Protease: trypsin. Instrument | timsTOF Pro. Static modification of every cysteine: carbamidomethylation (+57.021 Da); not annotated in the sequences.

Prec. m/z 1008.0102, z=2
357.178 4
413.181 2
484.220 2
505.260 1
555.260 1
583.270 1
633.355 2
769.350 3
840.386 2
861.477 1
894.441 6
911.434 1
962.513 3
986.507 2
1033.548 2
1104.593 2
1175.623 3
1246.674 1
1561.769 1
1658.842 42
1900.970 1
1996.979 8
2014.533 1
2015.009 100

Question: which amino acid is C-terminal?
Lysine (K).

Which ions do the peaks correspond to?
y4: 505.260
y5: 633.355
y8: 962.513
y9: 1033.548
y10: 1104.593
y11: 1175.623
y12: 1246.674
y14: 1561.769
y15: 1658.842
y16²⁺: 894.441
y17: 1900.970
b3: 357.178
b5: 583.270
b6: 769.350
b7: 840.386
b8: 911.434
p: 2015.009
int(PEW): 413.181
int(PEWA): 484.220

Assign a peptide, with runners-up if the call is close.
NLEPEWAAAATEVKEQTK
ID confidence: 99%

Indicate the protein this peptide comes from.
Protein disulfide-isomerase A6 (Pdia6, Q922R8), residues 195 to 212.

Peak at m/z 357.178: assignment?
m/z 357.178 represents b3, namely the first 3 residues (NLE), charge 1+.